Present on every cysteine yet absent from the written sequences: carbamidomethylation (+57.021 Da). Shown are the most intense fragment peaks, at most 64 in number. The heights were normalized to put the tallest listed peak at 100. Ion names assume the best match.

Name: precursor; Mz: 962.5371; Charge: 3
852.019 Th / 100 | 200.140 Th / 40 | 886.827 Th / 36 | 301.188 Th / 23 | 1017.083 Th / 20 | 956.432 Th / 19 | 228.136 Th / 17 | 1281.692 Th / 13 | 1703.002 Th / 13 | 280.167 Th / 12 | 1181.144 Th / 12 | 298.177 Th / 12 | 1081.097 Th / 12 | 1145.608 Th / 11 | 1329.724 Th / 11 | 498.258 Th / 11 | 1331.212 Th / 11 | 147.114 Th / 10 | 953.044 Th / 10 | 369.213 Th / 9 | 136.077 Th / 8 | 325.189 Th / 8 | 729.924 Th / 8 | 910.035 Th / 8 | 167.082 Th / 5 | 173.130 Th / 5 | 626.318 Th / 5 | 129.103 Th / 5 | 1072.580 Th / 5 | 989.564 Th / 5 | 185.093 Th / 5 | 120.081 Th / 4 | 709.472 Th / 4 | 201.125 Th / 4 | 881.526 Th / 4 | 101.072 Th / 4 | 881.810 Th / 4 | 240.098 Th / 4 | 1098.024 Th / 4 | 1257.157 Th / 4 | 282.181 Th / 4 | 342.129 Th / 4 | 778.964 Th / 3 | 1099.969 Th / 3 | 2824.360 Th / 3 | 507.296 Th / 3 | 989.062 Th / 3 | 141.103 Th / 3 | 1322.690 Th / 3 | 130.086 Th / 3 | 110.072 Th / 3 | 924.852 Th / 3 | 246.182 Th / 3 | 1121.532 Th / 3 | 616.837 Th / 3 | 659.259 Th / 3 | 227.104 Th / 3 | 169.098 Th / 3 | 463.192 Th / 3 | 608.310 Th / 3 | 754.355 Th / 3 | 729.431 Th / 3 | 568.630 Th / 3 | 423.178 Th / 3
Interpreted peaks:
147.114 → y1 +K
246.182 → y2 +V
1703.002 → y16
852.019 → y16²⁺
953.044 → y18²⁺ +SD
1017.083 → y20²⁺ +GA
1081.097 → y21²⁺ +Q
228.136 → b2 +NL
325.189 → b3 +P
129.103 → y1-H2O
130.086 → y1-NH3
1072.580 → y21-NH3²⁺
507.296 → b5-H2O
200.140 → a2
167.082 → int PS-H2O
173.130 → int SL-CO
185.093 → int PS
201.125 → int SL
280.167 → int LPS-H2O
298.177 → int LPS
369.213 → int PSLA
101.072 → imm(Q)
Candidate peptides:
1. NLPSLAKQGASDPPTVASRLPPVTLQVK via the M+1 peak [favoured, 80%]
2. NLPSLAKQ(+0.98)GASDPPTVASRLPPVTLQVK [outside chance, 10%]
Measured neutral mass: 2884.589 Da (M+1 peak)

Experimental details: Sample: Homo sapiens. Sample details: method: Q Exactive, LC-MS/MS. Digestion of the proteins employed trypsin. The method of fragmentation was HCD.